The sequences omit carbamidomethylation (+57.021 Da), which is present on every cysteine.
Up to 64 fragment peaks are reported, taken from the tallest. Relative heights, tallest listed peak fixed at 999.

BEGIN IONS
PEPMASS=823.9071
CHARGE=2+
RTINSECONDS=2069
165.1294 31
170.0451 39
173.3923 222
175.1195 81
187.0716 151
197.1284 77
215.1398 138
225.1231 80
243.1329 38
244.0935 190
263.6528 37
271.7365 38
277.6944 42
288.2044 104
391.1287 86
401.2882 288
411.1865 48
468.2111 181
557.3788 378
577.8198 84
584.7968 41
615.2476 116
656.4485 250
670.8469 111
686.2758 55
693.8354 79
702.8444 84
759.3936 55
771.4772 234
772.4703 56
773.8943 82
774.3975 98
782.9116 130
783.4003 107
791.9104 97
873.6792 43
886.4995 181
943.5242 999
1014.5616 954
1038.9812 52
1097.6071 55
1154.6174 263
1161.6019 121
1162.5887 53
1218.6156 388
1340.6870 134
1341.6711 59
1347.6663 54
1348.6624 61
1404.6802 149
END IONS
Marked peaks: 175.12: y1 | 288.20: y2 | 401.29: y3 | 557.38: y5 | 656.45: y6 | 771.48: y7 | 886.50: y8 | 943.52: y9 | 1014.56: y10 | 1161.60: y11 | 1218.62: y12 | 1347.67: y13 | 1404.68: y14 | 702.84: y14^2 | 759.39: y15^2 | 243.13: b2 | 1154.62: y12-64 | 1340.69: y14-64 | 670.85: y14-64^2 | 693.84: y14-18^2 | 225.12: b2-18 | 411.19: b4-18 | 468.21: b5-18 | 615.25: b6-18 | 686.28: b7-18 | 215.14: a2 | 791.91: parent-64^2 | 187.07: int(GE) | 244.09: int(GEG) | 391.13: int(GEGM(ox)) | 1348.66: y13 iso1
Ranked matches:
* ELGEGM(ox)AGDN(deam)VGVLLR | high, 99%
Modifications: oxidation on M6 and deamidation on N10
Molecular formula: C68H115N19O26S
Calculated monoisotopic mass: 1645.7981 Da
Cleavages seen: 14 of 15
Protein: Elongation factor Tu (tuf, A0A0D8FWX0)
Order taken from the database: G12-V13

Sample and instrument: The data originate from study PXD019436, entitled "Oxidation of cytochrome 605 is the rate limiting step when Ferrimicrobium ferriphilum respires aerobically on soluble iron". Species sampled: Ferrimicrobium acidiphilum DSM 19497. Sample conditions: run type: fraction series; strain: DSM 19497; material: cells; fraction: basic reverse phase fraction 06. Protease: trypsin. The instrument was Orbitrap Fusion, and the fragmentation method was HCD.